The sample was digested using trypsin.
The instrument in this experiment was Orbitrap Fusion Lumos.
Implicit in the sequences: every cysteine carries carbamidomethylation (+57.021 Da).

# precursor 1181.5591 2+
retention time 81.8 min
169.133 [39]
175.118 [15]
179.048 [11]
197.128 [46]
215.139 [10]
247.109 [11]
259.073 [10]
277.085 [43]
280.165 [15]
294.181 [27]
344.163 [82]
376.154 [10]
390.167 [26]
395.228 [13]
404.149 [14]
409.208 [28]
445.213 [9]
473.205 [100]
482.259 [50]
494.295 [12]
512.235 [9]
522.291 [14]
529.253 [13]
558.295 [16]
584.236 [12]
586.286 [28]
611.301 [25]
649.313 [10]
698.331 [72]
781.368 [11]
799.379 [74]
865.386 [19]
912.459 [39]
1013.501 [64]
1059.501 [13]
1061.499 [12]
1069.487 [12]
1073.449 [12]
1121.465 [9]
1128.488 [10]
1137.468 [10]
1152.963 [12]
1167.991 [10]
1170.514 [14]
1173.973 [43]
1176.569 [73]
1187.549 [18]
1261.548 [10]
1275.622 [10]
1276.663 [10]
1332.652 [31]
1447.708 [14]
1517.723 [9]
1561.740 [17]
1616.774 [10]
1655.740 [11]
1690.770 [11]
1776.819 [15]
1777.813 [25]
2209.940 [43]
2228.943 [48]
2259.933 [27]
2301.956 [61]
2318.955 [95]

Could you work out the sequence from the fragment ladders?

Taking the precursor at m/z 1181.5591 with its charge of 2+, we get a neutral mass of 2361.104 Da.

y series, read from the C-terminus, starting from water plus a proton (19.018):
y2 294.181: +275.163 = tentatively F + K, order unknown
y3 395.228: +101.047 = T
y4 482.259: +87.031 = S
y5 611.301: +129.042 = E
y6 698.331: +87.030 = S
y7 799.379: +101.048 = T
y8 912.459: +113.080 = L/I
y9 1013.501: +101.042 = T
y10 1176.569: +163.068 = Y
y11 1275.622: +99.053 = V
y12 1332.652: +57.030 = G
y(n) 1776.819: +444.167 = a stretch that the mass alone does not identify
Whole peptide (MH+) minus the last y ion: 585.29 = a stretch that the mass alone does not identify

The b-ion series, read from the N-terminus, with a start of 1.007 (one proton):
b2 197.128: +196.121 = tentatively P + V, order unknown
b3 344.163: +147.035 = M(+15.99)
b4 473.205: +129.042 = E
b5 586.286: +113.081 = L/I

That gives [196.121 Da]M[Oxidation]EL[444.167 Da]GVYTLTSEST[275.163 Da]; these steps do not settle the rest. Mass does not tell L from I, so L stands for either.

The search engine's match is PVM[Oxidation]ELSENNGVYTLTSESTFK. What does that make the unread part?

PV weighs 196.121, for the gap of 196.121.
SENN weighs 444.160, for the gap of 444.167.
FK weighs 275.163, for the gap of 275.163.
Its calculated mass is 2361.105 Da, and the precursor gives 2361.104.

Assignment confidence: 0.99
Explained peaks: 169.133 is a2 | 197.128 is b2 | 215.139 is TL internal | 247.109 is VM[Oxidation] internal | 259.073 is M[Oxidation]E-H2O internal | 277.085 is M[Oxidation]E internal | 280.165 is b3-CH4SO | 294.181 is y2 | 344.163 is b3 | 376.154 is VM[Oxidation]E internal | 390.167 is M[Oxidation]EL internal | 395.228 is y3 | 409.208 is b4-CH4SO | 473.205 is b4 | 482.259 is y4 | 522.291 is b5-CH4SO | 558.295 is a5 | 586.286 is b5 | 611.301 is y5 | 698.331 is y6 | 781.368 is y7-H2O | 799.379 is y7 | 912.459 is y8 | 1013.501 is y9 | 1176.569 is y10 | 1275.622 is y11 | 1332.652 is y12 | 1776.819 is y16 | 1777.813 is y16 isotope